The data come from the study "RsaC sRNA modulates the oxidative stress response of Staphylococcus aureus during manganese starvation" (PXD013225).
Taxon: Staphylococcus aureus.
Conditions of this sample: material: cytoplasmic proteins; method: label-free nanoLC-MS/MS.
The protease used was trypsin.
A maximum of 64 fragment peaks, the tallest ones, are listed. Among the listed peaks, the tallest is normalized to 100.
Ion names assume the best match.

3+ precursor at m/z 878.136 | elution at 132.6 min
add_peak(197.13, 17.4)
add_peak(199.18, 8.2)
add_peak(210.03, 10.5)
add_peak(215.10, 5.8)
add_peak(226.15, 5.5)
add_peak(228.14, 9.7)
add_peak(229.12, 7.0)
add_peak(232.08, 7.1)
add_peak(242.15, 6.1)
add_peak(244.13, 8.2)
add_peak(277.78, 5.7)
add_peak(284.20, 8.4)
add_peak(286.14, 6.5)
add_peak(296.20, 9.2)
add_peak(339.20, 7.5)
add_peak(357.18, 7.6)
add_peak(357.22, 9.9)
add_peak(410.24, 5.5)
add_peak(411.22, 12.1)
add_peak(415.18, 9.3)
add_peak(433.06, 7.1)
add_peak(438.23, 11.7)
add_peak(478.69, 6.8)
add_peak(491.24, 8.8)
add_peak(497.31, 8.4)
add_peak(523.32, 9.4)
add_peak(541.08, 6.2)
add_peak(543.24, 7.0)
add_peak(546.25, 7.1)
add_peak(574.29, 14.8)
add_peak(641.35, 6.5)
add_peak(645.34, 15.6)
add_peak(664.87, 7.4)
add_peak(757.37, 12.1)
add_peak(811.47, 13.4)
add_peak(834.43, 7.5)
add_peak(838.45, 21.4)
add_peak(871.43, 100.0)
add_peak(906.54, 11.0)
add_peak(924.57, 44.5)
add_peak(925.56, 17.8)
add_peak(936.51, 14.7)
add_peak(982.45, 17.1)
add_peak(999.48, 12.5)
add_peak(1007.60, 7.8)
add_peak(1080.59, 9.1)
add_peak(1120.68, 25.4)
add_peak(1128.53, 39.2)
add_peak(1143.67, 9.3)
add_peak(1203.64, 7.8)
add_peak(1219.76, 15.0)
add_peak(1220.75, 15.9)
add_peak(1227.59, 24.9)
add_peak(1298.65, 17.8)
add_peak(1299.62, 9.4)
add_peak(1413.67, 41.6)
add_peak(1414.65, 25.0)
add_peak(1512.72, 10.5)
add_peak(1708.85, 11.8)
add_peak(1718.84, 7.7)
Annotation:
* 411.22 = y3 +YTK
* 574.29 = y4 +Y
* 645.34 = y5 +A
* 871.43 = y7 +PE
* 999.48 = y8 +Q
* 1128.53 = y9 +E
* 1227.59 = y10 +V
* 1298.65 = y11 +A
* 1413.67 = y12 +N[Deamidated]
* 1512.72 = y13 +V
* 1708.85 = y15 +PV
* 284.20 = b3 +LGL
* 811.47 = b8
* 924.57 = b9 +L
* 1120.68 = b11 +PV
* 1219.76 = b12 +V
* 982.45 = y8-NH3
* 491.24 = y8-H2O++
* 1080.59 = y19-H2O++
* 438.23 = b5-NH3
* 906.54 = b9-H2O
* 197.13 = internal PV
* 215.10 = internal VN[Deamidated]
* 228.14 = internal NI
* 229.12 = internal ID
* 244.13 = internal DK
* 296.20 = internal PVV
* 357.18 = internal VEQ
* 357.22 = internal IDK
* 415.18 = internal N[Deamidated]AVE
* 1220.75 = b12 isotope
Proposed peptides:
* LGLGNIDKLPVVN[Deamidated]AVEQPEAYYTK, 95%
Modifications: deamidation on N13; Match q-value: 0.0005; Measured neutral mass: 2631.386 Da; Stretches of unproven order: L1-L3, G4-K8, P10-V11, P18-E19, Y22-K24